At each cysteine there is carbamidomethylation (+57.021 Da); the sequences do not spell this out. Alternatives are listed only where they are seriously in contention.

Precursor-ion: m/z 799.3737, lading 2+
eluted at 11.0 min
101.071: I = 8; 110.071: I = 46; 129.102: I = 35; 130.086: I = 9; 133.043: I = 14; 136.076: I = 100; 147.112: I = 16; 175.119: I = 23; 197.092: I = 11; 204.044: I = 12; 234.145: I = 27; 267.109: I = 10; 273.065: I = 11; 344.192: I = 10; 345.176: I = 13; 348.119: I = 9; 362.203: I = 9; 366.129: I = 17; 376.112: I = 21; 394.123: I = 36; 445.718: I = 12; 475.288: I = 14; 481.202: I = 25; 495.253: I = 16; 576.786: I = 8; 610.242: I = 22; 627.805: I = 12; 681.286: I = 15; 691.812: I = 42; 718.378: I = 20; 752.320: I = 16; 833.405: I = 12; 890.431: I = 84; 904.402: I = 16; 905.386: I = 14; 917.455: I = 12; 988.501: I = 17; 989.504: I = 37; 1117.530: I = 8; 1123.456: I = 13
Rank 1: [Acetyl]-TAEHEAAQQDLQSK
Reliability: 99%
Mods: acetylation on the N-terminus
Elemental formula: C65H104N20O27
Theoretical neutral mass: 1596.7380 Da
Error: -3.2 ppm
Matched intensity: 42%
Taxon: Homo sapiens
Precursor neutral mass: 1596.733 Da
Stretches of unproven order: T1-E3, Q9-D10
Fragment annotation: imm Q (101.071); imm H (110.071); y1-H2O (129.102); y1-NH3 (130.086); y1 (147.112); b2-H2O (197.092); y2 (234.145); y3-H2O (344.192); y3-NH3 (345.176); y3 (362.203); y4 (475.288); b4 (481.202); b5 (610.242); y11(2+) (627.805); b6 (681.286); y6 (718.378); b7 (752.320); y8 (917.455); y9 (988.501); y10 (1117.530); b10 (1123.456)

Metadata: organism=Homo sapiens. The digest was prepared with trypsin. The data were collected using HCD fragmentation.